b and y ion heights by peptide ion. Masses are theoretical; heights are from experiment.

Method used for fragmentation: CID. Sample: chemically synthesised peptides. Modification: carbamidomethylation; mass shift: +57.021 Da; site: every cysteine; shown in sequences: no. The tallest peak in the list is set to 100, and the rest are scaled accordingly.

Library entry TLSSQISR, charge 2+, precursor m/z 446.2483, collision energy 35
175.119 1 y1
215.139 30 b2
262.151 5 y2
302.171 3 b3
339.182 3 y6(2+)
375.235 5 y3
389.203 1 b4
395.725 1 y7(2+)
503.294 3 y4
517.262 2 b5
590.326 7 y5
630.346 2 b6
677.358 100 y6
717.378 1 b7

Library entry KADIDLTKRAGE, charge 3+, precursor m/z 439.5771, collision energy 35
148.060 7 y1
272.142 1 b5(2+)
280.661 2 y5(2+)
315.166 2 b3
331.185 11 y6(2+)
379.208 11 b7(2+)
387.727 84 y7(2+)
428.250 37 b4
432.220 4 y4
445.241 2 y8(2+)
501.783 33 y9(2+)
521.306 1 b9(2+)
543.277 21 b5
559.296 58 y10(2+)
560.315 23 y5
585.336 10 b11(2+)
594.815 100 y11(2+)
656.361 2 b6
661.363 9 y6
774.447 1 y7

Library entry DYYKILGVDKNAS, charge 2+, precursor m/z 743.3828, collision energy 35
279.098 11 b2
291.130 2 y3
398.716 2 b6(2+)
402.217 3 y8(2+)
419.225 22 y4
442.161 16 b3
522.806 9 y10(2+)
534.252 27 y5
570.256 15 b4
598.322 5 b10(2+)
604.338 20 y11(2+)
633.320 17 y6
655.343 22 b11(2+)
683.340 46 b5
685.869 41 y12(2+)
690.342 100 y7
796.424 50 b6
803.426 46 y8
853.445 8 b7
916.510 33 y9
952.514 38 b8
1044.605 15 y10
1067.541 39 b9
1195.636 16 b10
1207.668 5 y11

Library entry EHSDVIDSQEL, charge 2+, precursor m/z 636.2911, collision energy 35
261.145 6 y2
267.109 1 b2
389.203 4 y3
442.193 7 b8(2+)
469.168 2 b4
476.235 10 y4
506.223 9 b9(2+)
568.236 22 b5
570.744 100 b10(2+)
591.262 27 y5
681.320 60 b6
704.346 14 y6
796.347 24 b7
803.415 1 y7
883.379 10 b8
1011.438 28 b9
1140.480 8 b10

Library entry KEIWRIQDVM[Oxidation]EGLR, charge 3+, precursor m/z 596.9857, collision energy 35
258.145 1 b2
345.224 4 y3
371.229 2 b3
474.267 3 y4
477.780 8 b7(2+)
535.293 5 b8(2+)
538.774 1 y9(2+)
557.308 4 b4
584.827 8 b9(2+)
616.824 5 y10(2+)
621.302 4 y5
658.345 2 b10(2+)
709.864 21 y11(2+)
713.409 1 b5
720.371 9 y6
722.866 3 b11(2+)
751.377 2 b12(2+)
766.406 57 y12(2+)
807.919 3 b13(2+)
826.493 1 b6
830.927 100 y13(2+)
835.398 5 y7

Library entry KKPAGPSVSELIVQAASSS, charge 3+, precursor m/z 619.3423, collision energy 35
280.114 3 y3
383.235 3 b8(2+)
422.188 3 y5
491.272 9 b10(2+)
547.814 12 b11(2+)
550.247 6 y6
579.361 28 b6
604.356 34 b12(2+)
649.315 9 y7
653.890 22 b13(2+)
717.919 19 b14(2+)
753.438 25 b15(2+)
762.399 6 y8
788.956 91 b16(2+)
832.473 100 b17(2+)
864.462 12 y18(2+)
875.989 91 b18(2+)

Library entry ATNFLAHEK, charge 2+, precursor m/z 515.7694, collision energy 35
173.092 10 b2
276.155 27 y2
287.135 12 b3
372.706 2 y6(2+)
413.214 34 y3
429.727 100 y7(2+)
434.203 22 b4
480.251 59 y8(2+)
484.251 83 y4
547.287 10 b5
597.336 83 y5
618.325 7 b6
744.404 49 y6
755.383 32 b7
858.447 59 y7
884.426 20 b8

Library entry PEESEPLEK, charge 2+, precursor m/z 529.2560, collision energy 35
227.103 30 b2
276.155 3 y2
356.145 19 b3
389.239 2 y3
416.208 2 y7(2+)
443.177 5 b4
486.292 41 y4
572.220 13 b5
615.335 7 y5
669.273 3 b6
702.367 37 y6
782.357 4 b7
831.409 100 y7
911.399 9 b8
960.452 30 y8

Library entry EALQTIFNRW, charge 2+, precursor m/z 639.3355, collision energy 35
201.087 3 b2
205.097 13 y1
314.171 4 b3
361.198 11 y2
418.724 4 y6(2+)
442.230 5 b4
475.241 21 y3
482.754 4 y7(2+)
537.291 28 b9(2+)
539.296 10 y8(2+)
543.277 6 b5
574.814 2 y9(2+)
622.310 100 y4
656.361 7 b6
735.394 18 y5
803.430 4 b7
836.441 29 y6
917.473 2 b8
964.500 8 y7
1073.574 28 b9
1077.584 2 y8

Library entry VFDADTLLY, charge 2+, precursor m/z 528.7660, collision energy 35
182.081 45 y1
247.144 4 b2
295.165 13 y2
362.171 1 b3
408.249 5 y3
433.208 6 b4
509.297 10 y4
548.235 10 b5
624.324 5 y5
649.283 5 b6
762.367 18 b7
810.388 4 y7
875.451 100 b8
957.456 1 y8

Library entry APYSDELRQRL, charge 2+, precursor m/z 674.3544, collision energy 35
332.160 7 b3
343.227 21 y5(2+)
407.748 100 y6(2+)
416.262 21 y3
508.778 36 y8(2+)
534.219 50 b5
572.363 7 y4
590.309 64 y9(2+)
608.807 100 b10(2+)
638.836 29 y10(2+)
663.262 14 b6
685.447 21 y5
814.489 43 y6
932.447 14 b8

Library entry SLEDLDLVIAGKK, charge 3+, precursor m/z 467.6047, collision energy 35
201.123 7 b2
478.811 2 y9(2+)
536.324 6 y10(2+)
600.845 100 y11(2+)
657.387 2 y12(2+)